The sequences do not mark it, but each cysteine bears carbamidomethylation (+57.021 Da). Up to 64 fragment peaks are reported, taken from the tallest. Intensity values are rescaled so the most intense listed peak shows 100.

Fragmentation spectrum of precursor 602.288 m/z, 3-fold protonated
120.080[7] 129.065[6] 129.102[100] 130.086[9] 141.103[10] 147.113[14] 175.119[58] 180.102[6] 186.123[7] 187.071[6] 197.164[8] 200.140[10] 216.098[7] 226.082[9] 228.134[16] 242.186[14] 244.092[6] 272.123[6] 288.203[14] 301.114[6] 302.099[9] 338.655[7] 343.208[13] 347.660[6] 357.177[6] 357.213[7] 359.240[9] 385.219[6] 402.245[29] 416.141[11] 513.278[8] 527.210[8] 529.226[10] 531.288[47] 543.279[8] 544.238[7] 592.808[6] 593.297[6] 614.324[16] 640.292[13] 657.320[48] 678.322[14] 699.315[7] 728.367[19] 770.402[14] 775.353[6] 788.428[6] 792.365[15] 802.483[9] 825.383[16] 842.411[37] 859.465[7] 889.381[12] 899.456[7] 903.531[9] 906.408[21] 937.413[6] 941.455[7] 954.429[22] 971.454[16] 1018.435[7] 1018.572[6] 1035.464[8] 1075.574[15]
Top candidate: LKDGENLENNM(+15.99)ENLR
Confidence: 98%
Chemical formula: C72H121N23O29S
Theoretical neutral mass: 1803.8421 Da
Backbone bonds with an ion: 12 of 14
Protein's organism: Homo sapiens
Residues the ladder does not order: L1-K2, G4-E5
Ion assignments: {"175.119": "y1", "657.320": "b6", "531.288": "y4", "842.411": "y7-CH4SO", "402.245": "y3", "906.408": "y7", "728.367": "y6-CH4SO", "614.324": "y5-CH4SO", "971.454": "y8-CH4SO", "228.134": "internal-NL", "792.365": "y6", "288.203": "y2", "242.186": "b2", "770.402": "b7", "678.322": "y5", "640.292": "b6-NH3", "889.381": "y7-NH3", "416.141": "internal-DGEN", "200.140": "internal-NL-CO", "302.099": "internal-DGE", "226.082": "internal-EN-H2O", "543.279": "b5", "513.278": "y4-H2O", "216.098": "internal-EN-CO", "357.213": "b3", "187.071": "internal-GE", "357.177": "internal-ENL", "244.092": "internal-EN", "385.219": "y3-NH3", "301.114": "internal-GEN"}

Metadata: The sample is from Homo sapiens. Sample conditions: clinical group: histologically normal; time: adult; material: CD8+ T cells; extract: SDS-PAGE gel protein fractionation; method: gel fractionation, LTQ Orbitrap Elite; fraction: 09. Digestion: trypsin. Fragment ions were generated by HCD.